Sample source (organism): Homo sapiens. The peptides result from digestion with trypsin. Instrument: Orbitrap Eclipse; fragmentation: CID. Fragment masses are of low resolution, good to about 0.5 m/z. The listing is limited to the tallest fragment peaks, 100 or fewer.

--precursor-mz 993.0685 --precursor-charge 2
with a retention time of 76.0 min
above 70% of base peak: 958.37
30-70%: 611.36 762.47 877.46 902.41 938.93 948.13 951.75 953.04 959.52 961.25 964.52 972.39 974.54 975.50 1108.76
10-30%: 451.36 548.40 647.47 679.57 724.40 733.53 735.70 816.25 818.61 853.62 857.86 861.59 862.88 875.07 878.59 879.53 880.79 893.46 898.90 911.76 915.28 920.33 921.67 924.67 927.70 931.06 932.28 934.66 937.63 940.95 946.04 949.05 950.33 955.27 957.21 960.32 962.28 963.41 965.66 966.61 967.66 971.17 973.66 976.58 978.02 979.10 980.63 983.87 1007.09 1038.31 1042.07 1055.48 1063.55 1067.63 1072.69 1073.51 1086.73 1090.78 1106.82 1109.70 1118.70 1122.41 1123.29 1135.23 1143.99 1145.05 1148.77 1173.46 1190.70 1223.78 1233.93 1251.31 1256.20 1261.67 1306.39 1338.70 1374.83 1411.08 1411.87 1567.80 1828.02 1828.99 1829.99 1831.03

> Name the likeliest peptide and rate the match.
1. (+304.21)-LASADDIGTLIC(+57.02)K(+304.21)	confident

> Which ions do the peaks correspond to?
877.46  b6
762.47  b5
1108.76  y7
611.36  y2
1374.83  b11
451.36  y1
1567.80  y12
1223.78  y8
724.40  y3
1148.77  b9
647.47  b4
878.59  b6 13C
1109.70  y7 13C
1261.67  b10
1338.70  y9
548.40  a3

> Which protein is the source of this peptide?
Nucleosome-remodeling factor subunit BPTF (BPTF, Q12830), residues 1346 to 1358.

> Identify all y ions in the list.
y1, y2, y3, y7, y8, y9 and y12.